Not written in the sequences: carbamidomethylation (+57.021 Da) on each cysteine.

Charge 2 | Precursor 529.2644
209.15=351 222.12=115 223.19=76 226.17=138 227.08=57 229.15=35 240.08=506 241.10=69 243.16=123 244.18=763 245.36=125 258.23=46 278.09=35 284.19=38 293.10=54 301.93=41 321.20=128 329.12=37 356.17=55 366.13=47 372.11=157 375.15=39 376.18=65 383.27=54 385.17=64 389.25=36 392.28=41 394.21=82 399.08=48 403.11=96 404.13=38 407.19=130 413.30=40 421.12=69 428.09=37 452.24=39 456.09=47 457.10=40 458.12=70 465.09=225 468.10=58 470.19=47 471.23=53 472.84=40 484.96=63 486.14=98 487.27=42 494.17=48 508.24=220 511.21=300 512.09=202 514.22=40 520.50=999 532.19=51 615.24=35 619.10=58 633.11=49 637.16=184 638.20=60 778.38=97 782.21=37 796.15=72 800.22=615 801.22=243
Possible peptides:
* EKYETYPK, probability 99%
Chemical formula: C49H72N10O16
Calculated monoisotopic mass: 1056.5128 Da
Backbone bonds with an ion: 5 of 7
Species: Bacillus subtilis
Neutral mass: 1056.514 Da
Stretches of unproven order: E1-K2, P7-K8
Peak annotations: {"244.18": "y2", "407.19": "y3", "508.24": "y4", "637.16": "y5", "800.22": "y6", "258.23": "b2", "421.12": "b3", "226.17": "y2-H2O", "240.08": "b2-H2O", "403.11": "b3-H2O", "532.19": "b4-H2O", "520.50": "precursor-H2O++", "638.20": "y5 iso1", "801.22": "y6 iso1"}

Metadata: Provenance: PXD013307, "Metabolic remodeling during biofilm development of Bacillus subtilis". The sample material stems from Bacillus subtilis subsp. subtilis NCIB 3610 = ATCC 6051 = DSM 10. Sample details: strain: NCIB 3610; material: pellicle biofilm cells; time: 32 h. For digestion, trypsin was used. Note that fragmentation was by HCD. Fragment m/z values are accurate only to about 0.5.